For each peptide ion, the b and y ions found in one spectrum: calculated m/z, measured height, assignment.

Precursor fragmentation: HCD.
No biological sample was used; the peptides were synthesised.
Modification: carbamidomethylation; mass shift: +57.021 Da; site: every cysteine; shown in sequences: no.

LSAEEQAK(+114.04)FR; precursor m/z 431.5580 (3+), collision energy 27
1021.5061: 21 (y7); 892.4636: 54 (y6); 763.4210: 59 (y5); 658.3043: 3 (b6);
635.3624: 100 (y4); 590.2913: 28 (y9++); 564.3253: 70 (y3); 546.7753: 16 (y8++);
530.2457: 8 (b5); 511.2567: 10 (y7++); 446.7354: 6 (y6++); 401.2031: 6 (b4);
382.2141: 2 (y5++); 322.1874: 66 (y2); 318.1848: 6 (y4++); 201.1234: 29 (b2);
175.1190: 22 (y1)

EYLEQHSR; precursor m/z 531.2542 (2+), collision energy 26
932.4584: 4 (y7); 887.3893: 4 (b7); 800.3574: 6 (b6); 769.3951: 98 (y6);
663.2985: 3 (b5); 656.3110: 100 (y5); 535.2399: 7 (b4); 527.2685: 75 (y4);
466.7329: 40 (y7++); 406.1973: 12 (b3); 399.2099: 46 (y3); 385.2012: 73 (y6++);
328.6592: 9 (y5++); 293.1132: 57 (b2); 264.1379: 5 (y4++); 262.1510: 33 (y2);
175.1190: 9 (y1)

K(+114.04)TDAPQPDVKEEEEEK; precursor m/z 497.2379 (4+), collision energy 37
1231.5688: 7 (y10); 1134.5161: 11 (y9); 1019.4891: 15 (y8); 920.4207: 29 (y7);
792.3257: 33 (y6); 680.3174: 4 (y11++); 663.2832: 14 (y5); 627.3097: 14 (b5);
616.2881: 50 (y10++); 567.7617: 7 (y9++); 534.2406: 10 (y4); 530.2569: 100 (b4);
510.2482: 16 (y8++); 486.2316: 5 (y12+++); 460.7140: 13 (y7++); 459.2198: 18 (b3);
411.1945: 5 (y10+++); 405.1980: 7 (y3); 344.1928: 6 (b2); 276.1554: 14 (y2);
147.1128: 33 (y1)

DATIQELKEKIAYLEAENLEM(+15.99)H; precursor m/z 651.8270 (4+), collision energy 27
1030.5310: 16 (b18++); 973.9982: 22 (y16++); 973.5095: 19 (b17++); 908.9882: 33 (b16++);
873.4696: 64 (b15++); 808.9484: 31 (b14++); 806.7455: 29 (y20+++); 788.3243: 36 (y6);
752.4063: 34 (b13++); 670.8746: 11 (b12++); 659.2817: 100 (y5); 606.3279: 8 (b16+++);
582.6489: 10 (b15+++); 545.2388: 55 (y4); 529.2617: 7 (b5); 432.1548: 55 (y3);
430.1844: 18 (y7++); 401.2031: 15 (b4); 394.6658: 7 (y6++); 330.1445: 13 (y5++);
303.1122: 21 (y2); 288.1190: 31 (b3); 273.1230: 10 (y4++); 187.0713: 43 (b2);
156.0768: 72 (y1)

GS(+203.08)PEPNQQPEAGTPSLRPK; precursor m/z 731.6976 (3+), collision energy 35
1619.8500: 8 (y15); 1522.7972: 2 (y14); 1408.7543: 5 (y13); 1280.6957: 12 (y12);
1152.6372: 100 (y11); 1055.5844: 6 (y10); 926.5418: 14 (y9); 923.4763: 15 (y17++);
874.9500: 2 (y16++); 855.5047: 18 (y8); 810.4286: 54 (y15++); 798.4832: 2 (y7);
697.4355: 37 (y6); 600.3828: 2 (y5); 576.8222: 5 (y11++); 513.3508: 2 (y4);
400.2667: 4 (y3); 349.2214: 7 (y6++); 244.1656: 6 (y2); 147.1128: 2 (y1)

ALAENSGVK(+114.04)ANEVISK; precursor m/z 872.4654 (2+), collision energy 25
1510.7860: 27 (b14); 1397.7019: 13 (b13); 1359.7227: 45 (y12); 1245.6797: 62 (y11);
1158.6477: 65 (y10); 1101.6262: 23 (y9); 1055.5480: 19 (b10); 1002.5579: 94 (y8);
984.5109: 24 (b9); 780.4048: 100 (y14++); 760.4199: 53 (y7); 744.8863: 44 (y13++);
742.3730: 24 (b8); 689.3828: 30 (y6); 680.3650: 33 (y12++); 586.2831: 12 (b6);
575.3399: 13 (y5); 499.2511: 20 (b5); 446.2973: 23 (y4); 385.2082: 21 (b4);
347.2289: 38 (y3); 256.1656: 27 (b3); 234.1448: 76 (y2); 185.1284: 35 (b2);
147.1128: 13 (y1)

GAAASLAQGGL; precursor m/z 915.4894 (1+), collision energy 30
784.3948: 13 (b10); 727.3734: 13 (b9); 670.3519: 15 (b8); 645.3566: 8 (y7);
558.3246: 17 (y6); 542.2933: 42 (b7); 471.2562: 69 (b6); 445.2405: 45 (y5);
374.2034: 49 (y4); 358.1721: 38 (b5); 271.1401: 56 (b4); 200.1030: 100 (b3);
189.1234: 15 (y2); 132.1019: 6 (y1)

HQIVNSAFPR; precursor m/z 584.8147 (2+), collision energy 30
1031.5632: 52 (y9); 903.5047: 100 (y8); 897.4577: 4 (b8); 790.4206: 45 (y7);
750.3893: 2 (b7); 691.3522: 21 (y6); 592.3202: 2 (b5); 577.3093: 8 (y5);
516.2853: 3 (y9++); 490.2773: 4 (y4); 478.2773: 6 (b4); 419.2401: 5 (y3);
379.2088: 14 (b3); 272.1717: 9 (y2); 266.1248: 56 (b2); 175.1190: 4 (y1)

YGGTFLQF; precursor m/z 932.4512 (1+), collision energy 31
767.3723: 17 (b7); 639.3137: 60 (b6); 526.2296: 100 (b5); 407.2289: 26 (y3);
379.1612: 93 (b4); 294.1448: 98 (y2); 278.1135: 76 (b3); 221.0921: 60 (b2);
166.0863: 12 (y1)

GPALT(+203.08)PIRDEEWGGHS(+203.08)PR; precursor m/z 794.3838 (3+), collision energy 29
1114.0349: 15 (y16++); 1078.5164: 14 (y15++); 1021.9743: 46 (y14++); 999.4643: 16 (y7);
869.9108: 100 (y13++); 813.3849: 21 (y6); 562.2831: 11 (y3); 500.2358: 4 (y7++);
339.2027: 13 (b4); 272.1717: 5 (y2); 226.1186: 35 (b3); 155.0815: 17 (b2)

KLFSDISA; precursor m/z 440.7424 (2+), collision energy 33
791.4298: 7 (b7); 704.3978: 35 (b6); 591.3137: 89 (b5); 476.2867: 10 (b4);
389.2547: 12 (b3); 290.1711: 3 (y3); 242.1863: 12 (b2); 177.0870: 100 (y2)

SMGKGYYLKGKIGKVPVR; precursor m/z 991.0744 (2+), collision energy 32
1577.9526: 23 (y14); 1520.9312: 11 (y13); 1511.8403: 8 (b14); 1357.8678: 49 (y12);
1194.8044: 47 (y11); 1085.5448: 9 (b10); 1081.7205: 64 (y10); 1028.5233: 15 (b9);
953.6255: 100 (y9); 900.4284: 19 (b8); 896.6040: 16 (y8); 882.0381: 37 (y16++);
853.5274: 20 (y15++); 789.4799: 27 (y14++); 787.3444: 11 (b7); 768.5090: 32 (y7);
655.4250: 39 (y6); 624.2810: 26 (b6); 470.3085: 16 (y4); 461.2177: 19 (b5);
404.1962: 10 (b4); 371.2401: 54 (y3); 175.1190: 25 (y1)

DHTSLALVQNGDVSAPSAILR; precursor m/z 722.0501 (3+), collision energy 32
1327.6964: 2 (y13); 1251.5964: 9 (b12); 1199.6378: 15 (y12); 1085.5950: 15 (y11);
1079.5480: 2 (b10); 1028.5735: 11 (y10); 965.5051: 10 (b9); 913.5466: 25 (y9);
837.4465: 37 (b8); 814.4781: 100 (y8); 738.3781: 63 (b7); 727.4461: 30 (y7);
656.4090: 83 (y6); 626.3018: 14 (b12++); 625.2940: 52 (b6); 568.7884: 2 (b11++);
559.3562: 8 (y5); 554.2569: 12 (b5); 472.3242: 4 (y4); 441.1729: 5 (b4);
419.2269: 5 (b8++); 401.2871: 3 (y3); 369.6927: 3 (b7++); 364.2267: 1 (y7++);
354.1408: 6 (b3); 328.7081: 20 (y6++); 288.2030: 5 (y2); 253.0931: 12 (b2);
175.1190: 11 (y1)